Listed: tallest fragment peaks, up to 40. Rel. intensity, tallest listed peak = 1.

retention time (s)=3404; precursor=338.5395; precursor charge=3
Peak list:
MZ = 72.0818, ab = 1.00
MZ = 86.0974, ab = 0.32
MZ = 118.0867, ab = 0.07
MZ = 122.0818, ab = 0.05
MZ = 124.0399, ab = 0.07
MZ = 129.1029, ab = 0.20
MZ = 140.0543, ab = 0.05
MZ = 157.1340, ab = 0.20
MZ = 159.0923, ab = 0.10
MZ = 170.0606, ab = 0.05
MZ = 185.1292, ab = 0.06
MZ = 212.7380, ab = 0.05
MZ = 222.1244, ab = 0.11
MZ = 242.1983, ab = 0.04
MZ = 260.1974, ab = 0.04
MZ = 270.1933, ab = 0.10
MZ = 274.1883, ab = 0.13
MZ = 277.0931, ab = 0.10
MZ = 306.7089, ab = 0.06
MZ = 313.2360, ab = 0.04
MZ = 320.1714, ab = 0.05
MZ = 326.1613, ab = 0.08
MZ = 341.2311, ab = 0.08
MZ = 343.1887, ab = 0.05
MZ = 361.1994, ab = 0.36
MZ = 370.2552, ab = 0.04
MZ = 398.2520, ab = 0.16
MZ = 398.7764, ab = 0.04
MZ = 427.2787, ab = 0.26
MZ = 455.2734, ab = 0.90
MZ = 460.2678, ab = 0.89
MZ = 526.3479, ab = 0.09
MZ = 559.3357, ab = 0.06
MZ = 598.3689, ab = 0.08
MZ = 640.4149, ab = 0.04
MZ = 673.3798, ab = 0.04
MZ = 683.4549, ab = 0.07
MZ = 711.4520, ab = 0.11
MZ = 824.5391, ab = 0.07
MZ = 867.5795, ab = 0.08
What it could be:
1) RLAGGVWRV, probability 98%
Modified residues: none | Calculated mass: 1012.5930 Da | Error: +3.6 ppm | Intensity explained: 73% | Residues the ladder does not order: R1-L2
Assigned peaks:
  118.0867 y1
  274.1883 y2
  460.2678 y3
  559.3357 y4
  673.3798 y6
  270.1933 b2
  341.2311 b3
  398.2520 b4
  455.2734 b5
  222.1244 y3-NH3++
  242.1983 a2
  313.2360 a3
  370.2552 a4
  427.2787 a5
  157.1340 internal-LA-CO
  185.1292 internal-LA
  343.1887 internal-WR
  72.0818 immonium V
  86.0974 immonium L/I
  159.0923 immonium W

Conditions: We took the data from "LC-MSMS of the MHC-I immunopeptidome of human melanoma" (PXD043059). Source species: Homo sapiens. Conditions of this sample: extract: MHC class I immunoprecipitated peptides. Protease digestion: not performed. Instrument used: orbitrap.